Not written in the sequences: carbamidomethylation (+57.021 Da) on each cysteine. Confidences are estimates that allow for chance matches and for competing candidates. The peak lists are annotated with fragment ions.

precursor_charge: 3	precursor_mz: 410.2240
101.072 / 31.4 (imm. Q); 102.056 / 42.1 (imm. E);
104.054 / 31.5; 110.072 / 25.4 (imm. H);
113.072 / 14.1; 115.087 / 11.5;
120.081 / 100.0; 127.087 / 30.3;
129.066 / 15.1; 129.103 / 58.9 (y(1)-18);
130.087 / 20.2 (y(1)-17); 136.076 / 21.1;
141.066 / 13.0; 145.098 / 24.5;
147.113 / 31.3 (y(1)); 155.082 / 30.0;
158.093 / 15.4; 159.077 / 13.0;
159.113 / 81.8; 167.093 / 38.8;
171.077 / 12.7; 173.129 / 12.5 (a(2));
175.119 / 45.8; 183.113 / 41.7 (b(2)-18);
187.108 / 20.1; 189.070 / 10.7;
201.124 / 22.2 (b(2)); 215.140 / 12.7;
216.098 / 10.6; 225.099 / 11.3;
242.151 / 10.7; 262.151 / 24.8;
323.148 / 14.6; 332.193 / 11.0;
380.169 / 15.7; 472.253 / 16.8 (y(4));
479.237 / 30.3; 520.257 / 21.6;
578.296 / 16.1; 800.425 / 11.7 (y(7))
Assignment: ISVESQISHTK
ID confidence: very likely
Also possible: none found
Molecular formula: C52H89N15O19 | Precursor error: +3.5 ppm | Matched intensity: 31% | Protein match: Laminin subunit alpha-5 (LAMA5, F7BXV9) | Protein's organism: Equus caballus

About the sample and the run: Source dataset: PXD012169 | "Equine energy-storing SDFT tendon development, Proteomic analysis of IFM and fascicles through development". The material is from Equus caballus. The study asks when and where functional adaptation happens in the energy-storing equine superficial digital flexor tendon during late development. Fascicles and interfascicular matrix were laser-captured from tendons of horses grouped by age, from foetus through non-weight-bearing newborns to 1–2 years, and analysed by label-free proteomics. Sample conditions: material: superficial digital flexor tendon interfascicular matrix; time: 0-1 month. Proteolysis: trypsin. Instrument: Q Exactive.